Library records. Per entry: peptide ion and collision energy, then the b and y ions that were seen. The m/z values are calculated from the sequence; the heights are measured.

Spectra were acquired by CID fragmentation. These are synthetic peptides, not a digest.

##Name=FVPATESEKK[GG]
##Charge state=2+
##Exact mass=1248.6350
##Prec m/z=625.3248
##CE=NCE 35
247.144=2 "b2"
502.256=100 "y8^2+"
605.325=2 "y4"
734.368=2 "y5"
835.416=3 "y6"
1003.505=12 "y8"
END

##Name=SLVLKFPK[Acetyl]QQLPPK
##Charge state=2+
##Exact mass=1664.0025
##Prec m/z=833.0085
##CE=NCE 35
244.166=2 "y2"
300.192=17 "b3"
341.218=37 "y3"
413.276=13 "b4"
454.302=4 "y4"
489.293=2 "y8^2+"
541.371=6 "b5"
542.332=3 "b9^2+"
562.827=5 "y9^2+"
582.361=2 "y5"
606.361=2 "b10^2+"
626.874=16 "y10^2+"
683.416=19 "y11^2+"
688.439=41 "b6"
710.420=5 "y6"
711.429=3 "b12^2+"
732.951=6 "y12^2+"
759.956=2 "b13^2+"
785.492=5 "b7"
789.492=5 "y13^2+"
880.525=4 "y7"
955.598=4 "b8"
977.578=91 "y8"
1083.656=3 "b9"
1124.646=100 "y9"
1211.715=3 "b10"
1252.741=17 "y10"
1324.799=47 "b11"
1365.825=5 "y11"
1421.851=1 "b12"
END

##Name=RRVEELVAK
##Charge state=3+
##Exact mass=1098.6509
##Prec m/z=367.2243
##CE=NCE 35
147.113=9 "y1"
218.150=5 "y2"
271.164=6 "b4^2+"
317.218=2 "y3"
335.685=13 "b5^2+"
392.227=30 "b6^2+"
430.302=2 "y4"
441.761=87 "b7^2+"
477.280=100 "b8^2+"
541.320=2 "b4"
559.345=1 "y5"
783.447=1 "b6"
END

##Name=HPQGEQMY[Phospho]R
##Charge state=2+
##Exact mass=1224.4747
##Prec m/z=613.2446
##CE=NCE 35
235.119=48 "b2"
496.189=2 "y7^2+"
544.715=100 "y8^2+"
549.189=4 "y3"
677.248=2 "y4"
806.290=1 "y5"
808.341=2 "b7"
863.312=46 "y6"
991.370=6 "y7"
1051.370=1 "b8"
1088.423=5 "y8"
END

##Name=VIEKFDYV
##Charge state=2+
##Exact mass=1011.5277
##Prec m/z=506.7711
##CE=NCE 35
213.160=7 "b2"
281.150=1 "y2"
342.202=2 "b3"
396.177=3 "y3"
448.232=12 "b7^2+"
457.237=100 "y7^2+"
470.297=2 "b4"
671.340=3 "y5"
732.393=2 "b6"
800.383=25 "y6"
895.456=12 "b7"
913.467=1 "y7"
END